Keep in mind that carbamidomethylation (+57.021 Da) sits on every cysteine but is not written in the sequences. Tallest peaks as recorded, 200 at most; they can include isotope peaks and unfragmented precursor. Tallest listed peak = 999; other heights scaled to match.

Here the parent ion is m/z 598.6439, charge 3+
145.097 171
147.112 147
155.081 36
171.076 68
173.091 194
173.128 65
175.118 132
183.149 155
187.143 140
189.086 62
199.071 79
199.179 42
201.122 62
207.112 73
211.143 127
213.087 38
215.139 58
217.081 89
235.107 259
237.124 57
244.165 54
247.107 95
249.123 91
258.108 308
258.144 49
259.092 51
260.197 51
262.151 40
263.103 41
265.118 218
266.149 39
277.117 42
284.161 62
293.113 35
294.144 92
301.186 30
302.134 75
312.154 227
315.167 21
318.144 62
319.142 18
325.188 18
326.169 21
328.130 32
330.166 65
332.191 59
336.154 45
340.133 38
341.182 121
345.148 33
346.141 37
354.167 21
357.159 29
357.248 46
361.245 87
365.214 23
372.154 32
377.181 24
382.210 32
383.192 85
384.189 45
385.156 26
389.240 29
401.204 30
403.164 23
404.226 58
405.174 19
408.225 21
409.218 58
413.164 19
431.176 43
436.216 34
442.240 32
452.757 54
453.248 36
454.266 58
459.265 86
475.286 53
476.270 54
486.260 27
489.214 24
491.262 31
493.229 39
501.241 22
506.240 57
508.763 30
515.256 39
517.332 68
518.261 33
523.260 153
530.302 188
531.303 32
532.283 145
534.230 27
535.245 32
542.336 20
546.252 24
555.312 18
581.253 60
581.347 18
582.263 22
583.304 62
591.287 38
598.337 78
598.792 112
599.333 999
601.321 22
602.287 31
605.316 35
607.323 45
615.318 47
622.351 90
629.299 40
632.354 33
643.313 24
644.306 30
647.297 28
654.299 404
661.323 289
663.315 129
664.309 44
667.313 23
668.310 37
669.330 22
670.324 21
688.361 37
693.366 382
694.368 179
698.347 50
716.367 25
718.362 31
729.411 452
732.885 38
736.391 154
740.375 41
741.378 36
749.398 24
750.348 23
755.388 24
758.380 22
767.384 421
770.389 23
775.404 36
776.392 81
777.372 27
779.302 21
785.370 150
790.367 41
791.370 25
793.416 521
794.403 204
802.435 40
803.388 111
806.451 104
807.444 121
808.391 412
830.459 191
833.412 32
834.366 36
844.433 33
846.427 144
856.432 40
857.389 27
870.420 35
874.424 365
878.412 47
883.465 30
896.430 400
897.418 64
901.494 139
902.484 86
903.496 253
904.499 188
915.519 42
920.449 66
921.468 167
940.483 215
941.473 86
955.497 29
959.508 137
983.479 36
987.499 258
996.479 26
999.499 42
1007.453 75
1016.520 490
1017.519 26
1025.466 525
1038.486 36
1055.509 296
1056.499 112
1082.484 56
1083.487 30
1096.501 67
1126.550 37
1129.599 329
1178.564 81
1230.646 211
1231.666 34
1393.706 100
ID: ESIAYTLDATPDKIEK, 99%
PTMs: none
Chemical formula: C79H128N18O29
Theoretical neutral mass: 1792.9095 Da
Precursor error: +0.2 ppm
Bond coverage: 13 of 15
Measured neutral mass: 1792.910 Da
Residues whose order the peaks leave open: E1-S2, I14-E15
Fragment annotation:
* 147.112 = y1+
* 189.086 = a2+
* 199.071 = b2-H2O+
* 217.081 = b2+
* 258.144 = y2-H2O+
* 312.154 = b3-H2O+
* 318.144 = AYT-H2O internal
* 330.166 = b3+
* 336.154 = AYT internal
* 341.182 = PDK internal
* 365.214 = y6++
* 383.192 = b4-H2O+
* 389.240 = y3+
* 401.204 = b4+
* 442.240 = y8-H2O++
* 454.266 = PDKI internal
* 493.229 = YTLD internal
* 508.763 = y9++
* 517.332 = y4+
* 546.252 = b5-H2O+
* 583.304 = PDKIE internal
* 607.323 = y11-NH3++
* 632.354 = y5+
* 647.297 = b6-H2O+
* 688.361 = y12-H2O++
* 729.411 = y6+
* 732.885 = y13++
* 830.459 = y7+
* 901.494 = y8+
* 999.499 = y9-NH3+
* 1016.520 = y9+
* 1017.519 = y9+ isotope
* 1129.599 = y10+
* 1230.646 = y11+
* 1393.706 = y12+
Another precursor seems to contribute: EYPLYAAVNR/2 at m/z 598.31, with y1+ 175.118, b2+ 293.113, y4+ 459.265, y5+ 530.302, y6+ 693.366, y7+ 806.451, y8+ 903.496

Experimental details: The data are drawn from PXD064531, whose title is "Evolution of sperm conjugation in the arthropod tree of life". The protease used was trypsin. Spectra from Orbitrap Fusion Lumos.